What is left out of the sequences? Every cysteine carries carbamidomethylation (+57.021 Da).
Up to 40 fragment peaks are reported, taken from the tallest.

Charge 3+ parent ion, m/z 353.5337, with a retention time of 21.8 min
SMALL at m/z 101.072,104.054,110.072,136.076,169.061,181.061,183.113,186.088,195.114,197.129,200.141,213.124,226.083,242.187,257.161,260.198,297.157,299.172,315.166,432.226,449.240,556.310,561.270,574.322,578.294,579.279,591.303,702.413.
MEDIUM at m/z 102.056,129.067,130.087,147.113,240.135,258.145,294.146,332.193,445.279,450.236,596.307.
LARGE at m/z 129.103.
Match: ENLKELGQK
Est. probability: 99%
Other contenders: nothing close
PTMs: none
Elemental formula: C45H79N13O16
Calculated mass: 1057.5768 Da
Error: +2.4 ppm
Matched intensity: 69%
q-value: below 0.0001
Neutral mass: 1057.579 Da
Order taken from the database: E1-L3, G7-Q8
Fragment ions: 101.072: imm(Q) | 102.056: a_1 | 129.103: y_1-18 | 130.087: y_1-17 | 147.113: y_1 | 186.088: int. GQ | 226.083: b_2-18 | 242.187: int. LK | 257.161: y_2-18 | 258.145: y_2-17 | 299.172: int. LGQ | 315.166: y_3-17 | 332.193: y_3 | 445.279: y_4 | 556.310: y_5-18 | 574.322: y_5 | 596.307: b_5-18 | 702.413: y_6

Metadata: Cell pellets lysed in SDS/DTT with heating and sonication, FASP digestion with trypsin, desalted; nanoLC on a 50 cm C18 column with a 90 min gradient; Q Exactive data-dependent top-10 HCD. Experimental condition: material: cell pellet. The peptides come from proteins digested with trypsin. Source instrument: Q Exactive.